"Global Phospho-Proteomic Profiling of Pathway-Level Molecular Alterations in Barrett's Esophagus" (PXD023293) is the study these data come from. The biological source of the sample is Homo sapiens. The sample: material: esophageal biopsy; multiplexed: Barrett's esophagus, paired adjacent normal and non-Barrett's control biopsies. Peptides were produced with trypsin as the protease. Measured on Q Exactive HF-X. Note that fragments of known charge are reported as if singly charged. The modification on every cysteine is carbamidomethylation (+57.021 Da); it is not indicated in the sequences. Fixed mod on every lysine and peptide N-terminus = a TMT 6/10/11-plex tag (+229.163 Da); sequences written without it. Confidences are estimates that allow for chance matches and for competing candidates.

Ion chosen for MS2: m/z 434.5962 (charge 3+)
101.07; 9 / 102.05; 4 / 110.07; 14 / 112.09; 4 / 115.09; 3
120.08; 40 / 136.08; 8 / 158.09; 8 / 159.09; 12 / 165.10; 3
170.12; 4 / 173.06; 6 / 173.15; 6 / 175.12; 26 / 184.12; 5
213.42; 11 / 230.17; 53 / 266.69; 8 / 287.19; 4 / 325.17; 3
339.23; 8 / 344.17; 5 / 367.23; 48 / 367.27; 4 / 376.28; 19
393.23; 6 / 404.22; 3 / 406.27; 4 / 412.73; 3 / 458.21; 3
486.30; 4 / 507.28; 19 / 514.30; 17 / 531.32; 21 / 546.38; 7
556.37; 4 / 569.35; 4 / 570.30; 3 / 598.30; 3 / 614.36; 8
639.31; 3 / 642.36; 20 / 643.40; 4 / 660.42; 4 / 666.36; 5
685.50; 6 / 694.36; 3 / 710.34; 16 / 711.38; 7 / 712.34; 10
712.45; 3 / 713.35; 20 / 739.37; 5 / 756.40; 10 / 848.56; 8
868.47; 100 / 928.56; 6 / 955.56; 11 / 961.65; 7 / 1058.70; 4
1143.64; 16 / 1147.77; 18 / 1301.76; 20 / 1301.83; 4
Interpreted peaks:
* 376.28 = y1 +K
* 546.38 = y3 +LG
* 660.42 = y4 +N
* 367.23 = b1 +H
* 184.12 = b1++
* 514.30 = b2 +F
* 642.36 = b3 +Q
* 756.40 = b4 +N
* 643.40 = y4-NH3
* 739.37 = b4-NH3
* 339.23 = a1
* 486.30 = a2
* 614.36 = a3
* 101.07 = immonium Q
* 110.07 = immonium H
* 120.08 = immonium F
* 230.17 = whole tag
What it could be:
  HFQNLGK: 0.95
Molecular formula: C54[13C]8H98N14[15N]2O14
Monoisotopic mass: 1300.7658 Da
Precursor error: +0.8 ppm
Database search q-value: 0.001
Source protein: Afamin (AFM, P43652)
Location: 418-424
Species: Homo sapiens
Order not fixed by the main ion series: L5-G6